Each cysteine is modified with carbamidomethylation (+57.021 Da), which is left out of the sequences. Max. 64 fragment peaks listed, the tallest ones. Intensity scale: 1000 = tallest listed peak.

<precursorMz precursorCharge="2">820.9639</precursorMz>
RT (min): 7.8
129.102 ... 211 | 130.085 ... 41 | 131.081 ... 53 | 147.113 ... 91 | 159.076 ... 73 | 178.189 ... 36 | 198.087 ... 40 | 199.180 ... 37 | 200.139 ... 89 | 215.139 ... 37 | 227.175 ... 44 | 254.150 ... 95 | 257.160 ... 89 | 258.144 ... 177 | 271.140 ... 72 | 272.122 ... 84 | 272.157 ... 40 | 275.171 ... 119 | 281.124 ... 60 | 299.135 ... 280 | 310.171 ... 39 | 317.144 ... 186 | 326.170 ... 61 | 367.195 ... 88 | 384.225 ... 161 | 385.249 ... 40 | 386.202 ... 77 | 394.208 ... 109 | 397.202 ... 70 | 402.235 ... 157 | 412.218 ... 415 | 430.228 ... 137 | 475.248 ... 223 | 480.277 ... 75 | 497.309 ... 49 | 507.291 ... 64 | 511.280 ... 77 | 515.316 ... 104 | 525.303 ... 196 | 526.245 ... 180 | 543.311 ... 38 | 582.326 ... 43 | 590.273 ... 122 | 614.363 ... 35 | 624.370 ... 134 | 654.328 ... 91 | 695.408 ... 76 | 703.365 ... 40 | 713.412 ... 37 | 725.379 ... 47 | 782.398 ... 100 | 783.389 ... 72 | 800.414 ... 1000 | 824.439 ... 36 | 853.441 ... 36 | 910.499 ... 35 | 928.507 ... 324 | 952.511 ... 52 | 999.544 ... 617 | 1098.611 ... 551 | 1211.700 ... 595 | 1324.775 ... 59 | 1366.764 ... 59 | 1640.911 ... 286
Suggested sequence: GTGTIIVAKPLDAEQK (0.99)
Molecular formula: C72H125N19O24
Error: -0.8 ppm
Bonds covered: 12 of 15
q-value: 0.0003
Neutral mass: 1639.913 Da
Peak identities:
mz,ion
129.102,y1-H2O
130.085,y1-NH3
131.081,a2
147.113,y1
159.076,b2
198.087,b3-H2O
199.180,II-CO internal
200.139,AK internal
215.139,TI internal
227.175,II internal
254.150,GTI-H2O internal
257.160,y2-H2O
258.144,y2-NH3
272.157,GTI internal
275.171,y2
299.135,b4-H2O
317.144,b4
326.170,PLD internal
386.202,y3-H2O
402.235,a5
412.218,b5-H2O
430.228,b5
475.248,y4
515.316,a6
525.303,b6-H2O
526.245,PLDAE internal
543.311,b6
590.273,y5
624.370,b7-H2O
695.408,b8-H2O
703.365,y6
713.412,b8
782.398,y7-H2O
783.389,y7-NH3
800.414,y7
910.499,y8-H2O
928.507,y8
999.544,y9
1098.611,y10
1211.700,y11
1324.775,y12
1366.764,b14
1640.911,p

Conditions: Enzymatic digestion was performed using trypsin. The mass spectrometer used for acquisition was Orbitrap Fusion Lumos.